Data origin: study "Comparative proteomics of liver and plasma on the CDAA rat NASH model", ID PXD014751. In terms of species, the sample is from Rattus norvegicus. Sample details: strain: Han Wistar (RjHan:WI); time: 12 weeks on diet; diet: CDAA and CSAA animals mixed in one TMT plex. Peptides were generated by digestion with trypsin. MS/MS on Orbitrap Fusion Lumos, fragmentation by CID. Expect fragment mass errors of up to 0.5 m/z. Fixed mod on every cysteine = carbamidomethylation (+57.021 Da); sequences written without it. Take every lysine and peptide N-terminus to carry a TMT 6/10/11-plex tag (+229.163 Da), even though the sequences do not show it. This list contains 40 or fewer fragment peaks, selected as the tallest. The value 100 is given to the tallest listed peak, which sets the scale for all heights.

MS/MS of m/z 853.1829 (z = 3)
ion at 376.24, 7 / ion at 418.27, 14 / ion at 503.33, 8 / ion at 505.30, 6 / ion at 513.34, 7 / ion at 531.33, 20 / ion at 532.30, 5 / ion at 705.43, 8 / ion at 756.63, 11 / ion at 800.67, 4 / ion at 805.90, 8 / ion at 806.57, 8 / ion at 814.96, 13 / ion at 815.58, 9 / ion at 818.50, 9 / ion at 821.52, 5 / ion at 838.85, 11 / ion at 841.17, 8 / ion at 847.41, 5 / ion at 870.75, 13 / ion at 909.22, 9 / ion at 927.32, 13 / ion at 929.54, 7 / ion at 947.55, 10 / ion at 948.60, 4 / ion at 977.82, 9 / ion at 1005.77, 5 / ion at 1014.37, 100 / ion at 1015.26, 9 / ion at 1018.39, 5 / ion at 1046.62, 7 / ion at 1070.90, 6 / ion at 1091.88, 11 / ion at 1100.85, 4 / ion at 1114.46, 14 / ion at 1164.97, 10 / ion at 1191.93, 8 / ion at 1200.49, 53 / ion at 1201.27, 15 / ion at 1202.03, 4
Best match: TSIPLTSPQKVELTVEK (99%)
Molecular formula: C107[13C]12H204N23[15N]3O34; Monoisotopic mass: 2556.5347 Da; Error: -3.1 ppm; Bond coverage: 12 of 16; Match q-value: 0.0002; Residues whose order the peaks leave open: P4-L5, T6-S7, P8-K10
Fragment annotation:
ion at 376.24, 7 y1 / ion at 418.27, 14 b2 / ion at 503.33, 8 a3 / ion at 505.30, 6 y2 / ion at 513.34, 7 b3-H2O / ion at 531.33, 20 b3 / ion at 532.30, 5 b3 isotope / ion at 705.43, 8 y4 / ion at 756.63, 11 b10^2 / ion at 800.67, 4 ? / ion at 805.90, 8 b11^2 or y10-H2O^2 / ion at 806.57, 8 ? / ion at 814.96, 13 y10^2 / ion at 815.58, 9 ? / ion at 818.50, 9 y5 / ion at 821.52, 5 ? / ion at 838.85, 11 ? / ion at 841.17, 8 ? / ion at 847.41, 5 prec-H2O^3 / ion at 870.75, 13 b12^2 / ion at 909.22, 9 y12^2 / ion at 927.32, 13 b13^2 / ion at 929.54, 7 ? / ion at 947.55, 10 y6 / ion at 948.60, 4 y6 isotope / ion at 977.82, 9 b14^2 / ion at 1005.77, 5 ? / ion at 1014.37, 100 y14^2 / ion at 1015.26, 9 ? / ion at 1018.39, 5 ? / ion at 1046.62, 7 y7 / ion at 1070.90, 6 y15^2 / ion at 1091.88, 11 b16^2 / ion at 1100.85, 4 ? / ion at 1114.46, 14 y16^2 / ion at 1164.97, 10 ? / ion at 1191.93, 8 ? / ion at 1200.49, 53 ? / ion at 1201.27, 15 ? / ion at 1202.03, 4 ?